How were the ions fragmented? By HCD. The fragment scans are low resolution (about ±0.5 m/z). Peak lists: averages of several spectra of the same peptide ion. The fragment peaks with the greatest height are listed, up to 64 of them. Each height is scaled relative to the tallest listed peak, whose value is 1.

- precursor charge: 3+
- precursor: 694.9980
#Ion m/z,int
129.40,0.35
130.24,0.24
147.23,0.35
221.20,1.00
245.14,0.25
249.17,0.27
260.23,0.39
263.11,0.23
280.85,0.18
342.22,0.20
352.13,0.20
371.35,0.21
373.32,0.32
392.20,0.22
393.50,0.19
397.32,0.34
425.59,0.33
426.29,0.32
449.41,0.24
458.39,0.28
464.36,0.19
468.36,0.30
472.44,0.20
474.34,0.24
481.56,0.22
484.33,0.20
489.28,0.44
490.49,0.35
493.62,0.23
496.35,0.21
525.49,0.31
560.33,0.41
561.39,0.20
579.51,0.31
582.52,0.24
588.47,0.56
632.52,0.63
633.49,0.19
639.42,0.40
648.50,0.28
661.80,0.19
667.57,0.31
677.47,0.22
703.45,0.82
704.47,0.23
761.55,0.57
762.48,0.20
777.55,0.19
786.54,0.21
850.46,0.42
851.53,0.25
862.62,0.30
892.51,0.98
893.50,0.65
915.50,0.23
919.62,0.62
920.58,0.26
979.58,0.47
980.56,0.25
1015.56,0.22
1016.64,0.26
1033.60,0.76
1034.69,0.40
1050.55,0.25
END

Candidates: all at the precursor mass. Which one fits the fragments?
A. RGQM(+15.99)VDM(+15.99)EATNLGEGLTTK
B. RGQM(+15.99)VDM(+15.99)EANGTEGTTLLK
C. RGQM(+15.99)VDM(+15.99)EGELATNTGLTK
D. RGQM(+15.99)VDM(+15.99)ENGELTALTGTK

B (RGQM(+15.99)VDM(+15.99)EANGTEGTTLLK). Count the b and y ions that match: 17 for A, 24 for B, 14 for C and 12 for D.

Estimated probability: 99%
Annotation: y(1) at 147.23; b(4)^2+ at 245.14; y(2) at 260.23; b(3) at 342.22; y(3) at 373.32; y(4) at 474.34; b(4) at 489.28; b(5) at 588.47; y(6) at 632.52; y(6) isotope at 633.49; b(12)^2+ at 661.80; b(6) at 703.45; b(6) isotope at 704.47; y(7) at 761.55; y(7) isotope at 762.48; b(7) at 850.46; b(7) isotope at 851.53; y(8) at 862.62; y(9) at 919.62; y(9) isotope at 920.58; b(8) at 979.58; b(8) isotope at 980.56; y(10)-NH3 at 1016.64; y(10) at 1033.60; y(10) isotope at 1034.69; b(9) at 1050.55